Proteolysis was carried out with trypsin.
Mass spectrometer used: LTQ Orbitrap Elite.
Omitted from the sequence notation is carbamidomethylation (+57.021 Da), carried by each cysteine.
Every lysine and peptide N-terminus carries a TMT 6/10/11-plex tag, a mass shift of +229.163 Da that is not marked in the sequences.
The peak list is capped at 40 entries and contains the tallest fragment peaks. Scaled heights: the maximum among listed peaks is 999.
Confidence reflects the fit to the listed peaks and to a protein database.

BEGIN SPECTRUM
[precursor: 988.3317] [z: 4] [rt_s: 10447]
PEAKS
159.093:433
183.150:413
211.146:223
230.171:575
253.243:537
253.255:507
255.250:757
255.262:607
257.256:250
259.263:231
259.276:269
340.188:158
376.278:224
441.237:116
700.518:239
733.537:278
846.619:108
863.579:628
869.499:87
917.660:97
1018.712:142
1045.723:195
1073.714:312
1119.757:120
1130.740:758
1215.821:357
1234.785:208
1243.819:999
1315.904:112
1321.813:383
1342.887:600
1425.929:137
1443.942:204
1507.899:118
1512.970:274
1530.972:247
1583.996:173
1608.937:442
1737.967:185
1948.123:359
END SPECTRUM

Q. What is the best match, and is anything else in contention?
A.
1) LKYPIGLVTSAWGGTPIETWSDTTALKK, probability 0.99

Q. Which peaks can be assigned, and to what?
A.
- immonium W, 159.09
- internal PI-CO, 183.15
- internal PI, 211.15
- intact tag, 230.17
- internal PIE, 340.19
- y1+, 376.28
- internal TPIE, 441.24
- b2+, 700.52
- y2+, 733.54
- y3+, 846.62
- b3+, 863.58
- y11++, 869.50
- y4+, 917.66
- y5+, 1018.71
- a5+, 1045.72
- b5+, 1073.71
- y6+, 1119.76
- b6+, 1130.74
- a7+, 1215.82
- y7+, 1234.79
- b7+, 1243.82
- y8+, 1321.81
- b8+, 1342.89
- b9-H2O+, 1425.93
- b9+, 1443.94
- y9+, 1507.90
- b10-H2O+, 1512.97
- b10+, 1530.97
- b11-H2O+, 1584.00
- y10+, 1608.94
- y11+, 1737.97
- y13+, 1948.12

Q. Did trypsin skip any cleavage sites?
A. 2 in total, after K2 and K27.

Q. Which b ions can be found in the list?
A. b2, b3, b5, b6, b7, b8, b9 and b10.

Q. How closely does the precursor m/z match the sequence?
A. The theoretical m/z is 988.3258, which gives an error of +6.0 ppm.